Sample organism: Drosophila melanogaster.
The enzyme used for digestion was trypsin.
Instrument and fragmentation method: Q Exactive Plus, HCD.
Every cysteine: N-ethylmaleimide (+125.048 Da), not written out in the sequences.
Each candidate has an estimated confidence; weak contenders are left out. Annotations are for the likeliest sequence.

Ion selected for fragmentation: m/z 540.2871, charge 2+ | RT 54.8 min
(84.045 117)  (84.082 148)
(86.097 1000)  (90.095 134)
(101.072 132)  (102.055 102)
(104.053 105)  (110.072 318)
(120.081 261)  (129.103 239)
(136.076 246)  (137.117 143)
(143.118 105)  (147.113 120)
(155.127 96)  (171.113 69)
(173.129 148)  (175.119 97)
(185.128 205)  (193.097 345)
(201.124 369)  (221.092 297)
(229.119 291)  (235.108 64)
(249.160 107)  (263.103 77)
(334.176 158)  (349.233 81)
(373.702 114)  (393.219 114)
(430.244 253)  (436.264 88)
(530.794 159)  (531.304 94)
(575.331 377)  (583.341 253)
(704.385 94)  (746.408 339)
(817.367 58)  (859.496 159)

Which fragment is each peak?
86.097 imm L/I, 120.081 imm F, 136.076 imm Y, 185.128 y(1), 193.097 a(2), 221.092 b(2), 334.176 b(3), 373.702 y(5)++, 430.244 y(6)++, 436.264 y(3)

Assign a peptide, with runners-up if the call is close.
GYLYFK[+8.0142]DR[+10.0083]
Estimated confidence: 99%
Could also be: none found

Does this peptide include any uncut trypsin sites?
The peptide contains none.

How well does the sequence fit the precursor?
The expected m/z is 540.2856, making the error +2.8 ppm.

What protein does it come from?
long-chain-fatty-acid--CoA ligase (Fatp1, E1JHE4), residues 601 to 608; number of other genes with the same peptide: 2.

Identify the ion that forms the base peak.
The m/z 86.097 peak is imm L/I, meaning the immonium ion of leucine or isoleucine.